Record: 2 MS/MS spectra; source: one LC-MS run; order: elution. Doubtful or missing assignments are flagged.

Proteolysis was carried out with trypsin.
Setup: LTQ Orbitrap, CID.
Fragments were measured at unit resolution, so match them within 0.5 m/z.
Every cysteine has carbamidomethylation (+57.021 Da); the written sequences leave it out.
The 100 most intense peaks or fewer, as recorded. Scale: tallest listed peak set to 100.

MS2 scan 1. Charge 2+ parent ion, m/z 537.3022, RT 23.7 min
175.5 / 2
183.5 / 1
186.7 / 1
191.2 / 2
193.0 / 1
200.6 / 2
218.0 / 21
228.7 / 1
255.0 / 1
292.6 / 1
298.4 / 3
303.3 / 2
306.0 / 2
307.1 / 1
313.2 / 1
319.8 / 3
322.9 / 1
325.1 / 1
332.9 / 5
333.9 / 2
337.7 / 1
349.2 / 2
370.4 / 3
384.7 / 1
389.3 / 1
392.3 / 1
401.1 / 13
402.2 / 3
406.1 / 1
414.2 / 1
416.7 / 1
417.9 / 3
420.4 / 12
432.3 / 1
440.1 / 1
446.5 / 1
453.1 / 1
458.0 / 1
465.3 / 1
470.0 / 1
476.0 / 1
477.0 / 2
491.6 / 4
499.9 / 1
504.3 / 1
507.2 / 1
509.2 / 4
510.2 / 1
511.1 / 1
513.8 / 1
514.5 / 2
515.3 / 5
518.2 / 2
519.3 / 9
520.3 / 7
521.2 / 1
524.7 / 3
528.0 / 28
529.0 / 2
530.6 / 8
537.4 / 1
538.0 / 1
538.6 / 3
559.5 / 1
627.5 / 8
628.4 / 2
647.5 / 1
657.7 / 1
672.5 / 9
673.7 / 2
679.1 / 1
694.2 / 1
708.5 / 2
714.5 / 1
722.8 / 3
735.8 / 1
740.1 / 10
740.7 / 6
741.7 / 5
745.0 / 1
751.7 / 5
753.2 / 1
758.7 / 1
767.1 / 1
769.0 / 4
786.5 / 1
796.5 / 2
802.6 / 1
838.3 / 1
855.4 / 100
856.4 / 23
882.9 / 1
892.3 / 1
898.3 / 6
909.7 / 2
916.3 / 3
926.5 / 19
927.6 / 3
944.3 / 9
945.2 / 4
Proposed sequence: GAAGGSINLVSK - possible, 40%; else REDLLLDAK at M+1 - unlikely, 30%; else anything else - unlikely, 30%
Peak identities under the best match:
y3: 332.9
b6: 401.1
b6 isotope: 402.2
prec-H2O++: 528.0

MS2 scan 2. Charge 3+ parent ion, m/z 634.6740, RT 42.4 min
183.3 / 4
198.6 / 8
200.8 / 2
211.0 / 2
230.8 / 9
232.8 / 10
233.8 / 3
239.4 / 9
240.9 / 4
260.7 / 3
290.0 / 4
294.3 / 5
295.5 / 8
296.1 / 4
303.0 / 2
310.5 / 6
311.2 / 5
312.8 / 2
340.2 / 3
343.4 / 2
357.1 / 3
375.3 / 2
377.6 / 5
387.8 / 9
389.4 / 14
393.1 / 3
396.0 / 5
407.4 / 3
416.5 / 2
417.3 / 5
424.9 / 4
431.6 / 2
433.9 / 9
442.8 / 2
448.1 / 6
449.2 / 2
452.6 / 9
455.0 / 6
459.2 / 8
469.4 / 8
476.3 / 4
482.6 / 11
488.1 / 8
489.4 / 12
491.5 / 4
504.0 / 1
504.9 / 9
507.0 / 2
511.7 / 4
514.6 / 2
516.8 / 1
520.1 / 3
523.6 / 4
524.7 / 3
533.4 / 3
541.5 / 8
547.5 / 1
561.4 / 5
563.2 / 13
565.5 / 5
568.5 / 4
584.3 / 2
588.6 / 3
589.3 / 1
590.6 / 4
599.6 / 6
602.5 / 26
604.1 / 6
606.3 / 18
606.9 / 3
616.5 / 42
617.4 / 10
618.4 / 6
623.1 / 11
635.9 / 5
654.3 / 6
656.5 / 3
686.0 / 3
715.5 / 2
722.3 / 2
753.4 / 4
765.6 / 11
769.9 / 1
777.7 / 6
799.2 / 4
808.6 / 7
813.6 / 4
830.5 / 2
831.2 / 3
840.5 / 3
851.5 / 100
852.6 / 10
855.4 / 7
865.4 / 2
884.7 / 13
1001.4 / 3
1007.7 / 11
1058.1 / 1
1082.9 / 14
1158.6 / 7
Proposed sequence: not identified